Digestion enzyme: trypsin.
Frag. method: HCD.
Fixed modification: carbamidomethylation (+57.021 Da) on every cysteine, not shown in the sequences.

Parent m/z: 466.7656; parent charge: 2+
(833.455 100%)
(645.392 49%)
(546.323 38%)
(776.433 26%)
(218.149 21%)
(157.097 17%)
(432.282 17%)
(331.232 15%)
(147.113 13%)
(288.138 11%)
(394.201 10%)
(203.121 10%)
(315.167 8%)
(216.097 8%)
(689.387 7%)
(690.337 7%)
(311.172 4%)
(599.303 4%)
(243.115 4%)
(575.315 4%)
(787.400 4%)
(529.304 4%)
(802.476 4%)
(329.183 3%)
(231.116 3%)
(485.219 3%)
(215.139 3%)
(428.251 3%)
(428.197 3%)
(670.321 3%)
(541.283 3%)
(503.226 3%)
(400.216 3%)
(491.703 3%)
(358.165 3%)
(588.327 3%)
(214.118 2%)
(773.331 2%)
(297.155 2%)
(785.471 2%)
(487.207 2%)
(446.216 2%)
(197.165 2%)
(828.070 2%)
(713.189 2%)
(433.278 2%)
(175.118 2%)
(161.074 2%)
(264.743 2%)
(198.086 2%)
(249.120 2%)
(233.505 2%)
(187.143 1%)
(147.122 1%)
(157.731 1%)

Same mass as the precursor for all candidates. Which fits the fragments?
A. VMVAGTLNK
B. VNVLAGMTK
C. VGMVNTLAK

C
Matches among the b and y ions: 3 for A, 3 for B and 10 for C.

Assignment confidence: high
Matched peaks:
- 147.11: y1
- 157.10: b2
- 187.14: internal-TL-CO
- 198.09: internal-NT-H2O
- 203.12: internal-MV-CO
- 214.12: internal-VN
- 215.14: internal-TL
- 216.10: internal-NT
- 218.15: y2
- 231.12: internal-MV
- 288.14: b3
- 297.16: internal-VNT-H2O
- 311.17: internal-NTL-H2O
- 315.17: internal-VNT
- 329.18: internal-NTL
- 331.23: y3
- 400.22: internal-NTLA
- 428.25: internal-VNTL
- 432.28: y4
- 546.32: y5
- 645.39: y6
- 776.43: y7
- 833.46: y8